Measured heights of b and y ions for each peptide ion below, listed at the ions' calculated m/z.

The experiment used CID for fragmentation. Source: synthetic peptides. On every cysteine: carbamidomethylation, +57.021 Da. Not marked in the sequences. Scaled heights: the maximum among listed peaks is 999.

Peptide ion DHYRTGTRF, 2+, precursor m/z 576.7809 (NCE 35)
166.0863 1 "y1";
253.0931 19 "b2";
286.6324 1 "b4(2+)";
322.1874 1 "y2";
365.6670 1 "b6(2+)";
369.2063 3 "y6(2+)";
416.1565 12 "b3";
416.1908 12 "b7(2+)";
423.2350 1 "y3";
450.7379 22 "y7(2+)";
480.2565 17 "y4";
494.2414 68 "b8(2+)";
519.2674 999 "y8(2+)";
572.2576 1 "b4";
581.3042 5 "y5";
730.3267 2 "b6";
737.4053 2 "y6";
831.3744 2 "b7";
900.4686 3 "y7";
987.4755 1 "b8"

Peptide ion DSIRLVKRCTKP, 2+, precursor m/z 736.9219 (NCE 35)
244.1656 4 "y2";
316.1503 4 "b3";
342.7056 1 "b6(2+)";
345.2133 2 "y3";
395.2236 2 "y6(2+)";
472.2514 19 "b4";
484.8036 12 "b8(2+)";
501.2999 7 "y8(2+)";
505.2439 11 "y4";
579.3504 18 "y9(2+)";
585.3355 28 "b5";
615.3428 45 "b10(2+)";
635.8925 24 "y10(2+)";
661.3450 25 "y5";
679.3903 999 "b11(2+)";
679.4084 999 "y11(2+)";
684.4039 51 "b6";
789.4399 12 "y6";
812.4988 28 "b7";
888.5084 17 "y7";
968.6000 16 "b8";
1001.5925 26 "y8";
1128.6306 1 "b9";
1229.6783 2 "b10"

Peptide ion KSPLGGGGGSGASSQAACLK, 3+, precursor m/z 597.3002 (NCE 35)
216.1343 52 "b2";
242.1499 46 "b5(2+)";
246.1360 37 "y4(2+)";
260.1969 118 "y2";
299.1714 37 "b7(2+)";
313.1870 66 "b3";
356.1928 42 "b9(2+)";
389.1998 179 "y7(2+)";
399.7089 167 "b10(2+)";
420.2275 505 "y3";
428.2196 103 "b11(2+)";
432.7158 224 "y8(2+)";
463.7382 600 "b12(2+)";
468.2344 175 "y9(2+)";
483.2926 214 "b5";
491.2646 680 "y4";
496.7451 238 "y10(2+)";
507.2542 704 "b13(2+)";
540.2611 323 "y11(2+)";
540.3140 323 "b6";
550.7702 424 "b14(2+)";
562.3018 999 "y5";
568.7719 411 "y12(2+)";
614.7994 739 "b15(2+)";
650.3180 882 "b16(2+)";
654.3041 149 "y15(2+)";
654.3569 149 "b8";
685.8366 751 "b17(2+)";
690.3604 608 "y6";
711.3784 105 "b9";
739.3568 110 "y17(2+)";
765.8519 276 "b18(2+)";
777.3923 813 "y7";
787.8832 196 "y18(2+)";
798.4105 247 "b10";
822.3939 455 "b19(2+)";
831.3992 86 "y19(2+)";
855.4319 147 "b11";
864.4244 495 "y8";
926.4690 233 "b12";
935.4615 30 "y9";
1013.5010 173 "b13";
1079.5150 25 "y11";
1100.5331 78 "b14"

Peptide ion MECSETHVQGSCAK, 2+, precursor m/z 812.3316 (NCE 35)
261.0904 33 "b2";
375.1842 1 "y7(2+)";
378.1806 77 "y3";
421.1210 101 "b3";
438.1548 2 "b7(2+)";
443.7136 12 "y8(2+)";
465.2126 70 "y4";
494.2375 26 "y9(2+)";
508.1530 28 "b4";
522.2341 456 "y5";
551.7183 12 "b9(2+)";
558.7587 9 "y10(2+)";
580.2289 7 "b10(2+)";
602.2748 58 "y11(2+)";
623.7450 8 "b11(2+)";
637.1956 69 "b5";
650.2927 399 "y6";
682.2901 999 "y12(2+)";
703.7603 13 "b12(2+)";
738.2433 159 "b6";
739.2789 45 "b13(2+)";
746.8114 168 "y13(2+)";
749.3610 533 "y7";
875.3022 282 "b7";
886.4200 542 "y8";
974.3706 571 "b8";
987.4677 602 "y9";
1102.4292 429 "b9";
1116.5103 170 "y10";
1159.4507 92 "b10";
1203.5422 260 "y11";
1246.4827 69 "b11";
1363.5729 110 "y12";
1406.5133 50 "b12";
1477.5504 122 "b13";
1492.6155 9 "y13"

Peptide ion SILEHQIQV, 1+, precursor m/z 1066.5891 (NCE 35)
314.2074 2 "b3";
359.2289 2 "y3";
443.2500 8 "b4";
487.2875 13 "y4";
580.3090 186 "b5";
624.3464 191 "y5";
708.3675 779 "b6";
753.3890 40 "y6";
821.4516 999 "b7";
866.4730 114 "y7";
949.5101 649 "b8";
979.5571 3 "y8"

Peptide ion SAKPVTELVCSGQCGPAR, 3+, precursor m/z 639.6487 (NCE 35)
200.6188 15 "y4(2+)";
242.1499 2 "b5(2+)";
246.1561 17 "y2";
280.6341 39 "y5(2+)";
287.1714 71 "b3";
343.2088 334 "y3";
344.6634 168 "y6(2+)";
357.1951 43 "b7(2+)";
373.1741 54 "y7(2+)";
384.2242 14 "b4";
400.2303 784 "y4";
413.7371 427 "b8(2+)";
416.6902 185 "y8(2+)";
463.2713 645 "b9(2+)";
483.2926 53 "b5";
496.7055 999 "y9(2+)";
543.2866 306 "b10(2+)";
546.2397 312 "y10(2+)";
560.2609 720 "y5";
584.3402 44 "b6";
586.8026 305 "b11(2+)";
602.7817 84 "y11(2+)";
615.3134 169 "b12(2+)";
667.3030 25 "y12(2+)";
679.3427 516 "b13(2+)";
688.3195 311 "y6";
713.3828 314 "b7";
717.8268 37 "y13(2+)";
745.3410 590 "y7";
767.3610 88 "y14(2+)";
787.8687 575 "b15(2+)";
826.4669 589 "b8";
832.3730 599 "y8";
915.4535 6 "y17(2+)";
925.5353 491 "b9";
992.4037 853 "y9";
1085.5659 135 "b10";
1091.4720 48 "y10";
1172.5980 35 "b11";
1204.5562 10 "y11";
1229.6195 69 "b12";
1357.6780 32 "b13";
1533.7148 1 "y14"

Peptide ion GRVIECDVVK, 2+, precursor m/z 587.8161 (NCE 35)
214.1299 22 "b2";
246.1812 152 "y2";
278.1661 4 "b5(2+)";
313.1983 13 "b3";
345.2496 289 "y3";
358.1814 9 "b6(2+)";
375.1786 42 "y6(2+)";
415.6949 64 "b7(2+)";
426.2823 56 "b4";
460.2766 47 "y4";
465.2291 62 "b8(2+)";
481.2548 16 "y8(2+)";
555.3250 249 "b5";
559.3054 16 "y9(2+)";
620.3073 137 "y5";
715.3556 45 "b6";
749.3498 82 "y6";
830.3825 958 "b7";
862.4339 60 "y7";
929.4509 781 "b8";
961.5023 97 "y8";
1028.5193 999 "b9"

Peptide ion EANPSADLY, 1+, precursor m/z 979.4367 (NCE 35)
295.1652 1 "y2";
315.1299 5 "b3";
410.1922 3 "y3";
412.1827 4 "b4";
481.2293 62 "y4";
499.2147 17 "b5";
568.2613 3 "y5";
570.2518 101 "b6";
665.3141 689 "y6";
685.2787 145 "b7";
779.3570 185 "y7";
798.3629 999 "b8";
850.3941 1 "y8"

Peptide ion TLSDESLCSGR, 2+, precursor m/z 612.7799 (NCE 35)
175.1190 4 "y1";
215.1390 150 "b2";
232.1404 31 "y2";
296.6472 1 "y5(2+)";
302.1711 48 "b3";
319.1725 126 "y3";
340.1632 1 "y6(2+)";
404.6845 9 "y7(2+)";
417.1980 41 "b4";
462.1980 9 "y8(2+)";
479.2031 358 "y4";
505.7140 171 "y9(2+)";
546.2406 72 "b5";
562.2560 37 "y10(2+)";
592.2872 157 "y5";
633.2726 26 "b6";
679.3192 319 "y6";
746.3567 67 "b7";
808.3618 147 "y7";
906.3873 50 "b8";
923.3887 146 "y8";
993.4194 39 "b9";
1010.4208 999 "y9";
1050.4408 9 "b10";
1123.5048 1 "y10"

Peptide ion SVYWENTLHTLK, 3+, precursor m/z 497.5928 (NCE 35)
147.1128 8 "y1";
181.1259 5 "y3(2+)";
187.1077 999 "b2";
249.6554 21 "y4(2+)";
260.1969 18 "y2";
306.1974 32 "y5(2+)";
350.1711 220 "b3";
356.7213 31 "y6(2+)";
361.2445 49 "y3";
478.2640 232 "y8(2+)";
498.3035 2 "y4";
536.2504 56 "b4";
565.7669 15 "b9(2+)";
571.3036 804 "y9(2+)";
611.3875 33 "y5";
616.2908 38 "b10(2+)";
652.8353 124 "y10(2+)";
665.2930 24 "b5";
672.8328 22 "b11(2+)";
702.3695 93 "y11(2+)";
712.4352 15 "y6";
779.3359 31 "b6";
826.4781 21 "y7";
880.3835 8 "b7";
955.5208 39 "y8";
993.4677 2 "b8";
1141.6000 2 "y9"

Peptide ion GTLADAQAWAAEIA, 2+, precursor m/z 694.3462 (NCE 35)
203.1390 69 "y2";
272.1605 64 "b3";
332.1816 92 "y3";
343.1976 69 "b4";
403.2187 100 "y4";
458.2245 95 "b5";
474.2558 284 "y5";
529.2617 148 "b6";
657.3203 492 "b7";
660.3351 292 "y6";
728.3574 211 "b8";
731.3723 312 "y7";
859.4308 172 "y8";
914.4366 516 "b9";
930.4680 106 "y9";
985.4738 164 "b10";
1045.4949 99 "y10";
1056.5109 228 "b11";
1116.5320 39 "y11";
1185.5535 999 "b12";
1298.6376 12 "b13"

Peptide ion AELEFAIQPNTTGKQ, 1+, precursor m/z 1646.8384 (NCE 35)
534.2882 22 "y5";
590.2820 10 "b5";
648.3311 29 "y6";
661.3192 61 "b6";
745.3839 999 "y7";
774.4033 97 "b7";
873.4424 77 "y8";
902.4618 81 "b8";
986.5266 141 "y9";
999.5146 8 "b9";
1057.5636 138 "y10";
1113.5575 18 "b10";
1204.6321 221 "y11";
1214.6052 19 "b11";
1315.6528 61 "b12";
1333.6747 55 "y12";
1372.6743 23 "b13";
1446.7587 210 "y13";
1500.7693 75 "b14";
1575.8013 13 "y14"